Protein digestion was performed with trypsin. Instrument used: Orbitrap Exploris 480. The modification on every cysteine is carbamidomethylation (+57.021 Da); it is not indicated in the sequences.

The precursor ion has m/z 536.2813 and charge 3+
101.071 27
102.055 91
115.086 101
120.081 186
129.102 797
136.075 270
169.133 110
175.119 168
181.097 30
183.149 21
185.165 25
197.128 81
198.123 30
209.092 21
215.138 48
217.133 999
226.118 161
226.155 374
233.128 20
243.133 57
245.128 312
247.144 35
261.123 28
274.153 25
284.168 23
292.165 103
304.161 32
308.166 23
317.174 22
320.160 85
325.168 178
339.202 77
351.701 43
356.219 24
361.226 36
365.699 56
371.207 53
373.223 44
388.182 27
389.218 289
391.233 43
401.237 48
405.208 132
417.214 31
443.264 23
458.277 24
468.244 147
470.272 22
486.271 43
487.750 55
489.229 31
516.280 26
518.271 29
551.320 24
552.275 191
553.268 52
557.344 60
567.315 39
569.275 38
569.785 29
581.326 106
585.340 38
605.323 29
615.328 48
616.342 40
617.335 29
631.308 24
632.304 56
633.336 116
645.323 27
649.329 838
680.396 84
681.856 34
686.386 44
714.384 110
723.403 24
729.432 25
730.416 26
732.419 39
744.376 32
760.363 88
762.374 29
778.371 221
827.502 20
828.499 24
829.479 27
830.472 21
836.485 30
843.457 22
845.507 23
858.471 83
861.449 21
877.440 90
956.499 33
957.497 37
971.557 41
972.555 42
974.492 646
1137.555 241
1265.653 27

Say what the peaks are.
y1 175.119
y2 304.161
y3 405.208
y4 552.275
y5 649.329
y5^2 325.168
y6 778.371
y7 877.440
y8 974.492
y8^2 487.750
y9 1137.555
y10 1265.653
y11^2 681.856
b2 245.128
b4 470.272
b5 633.336
b5^2 317.174
b6^2 365.699
y3-17 388.182
y5-17 632.304
y6-18 760.363
b5-18 615.328
b5-18^2 308.166
a2 217.133
internal-PV-28 169.133
internal-PV 197.128
internal-PK 226.155
internal-YP-28 233.128
internal-YP 261.123
internal-KY 292.165
internal-FPK 373.223
internal-PKY 389.218
internal-PKYP 486.271
internal-PKYPV 585.340
internal-PKYPVE 714.384
imm E 102.055
imm F 120.081
imm Y 136.075

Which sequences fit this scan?
PFPKYPVEPFTER (very high, 99%)

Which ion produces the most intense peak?
What appears at m/z 217.133 is a2, namely the first 2 residues (PF), charge 1+, minus CO.

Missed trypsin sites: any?
1 missed: after K4.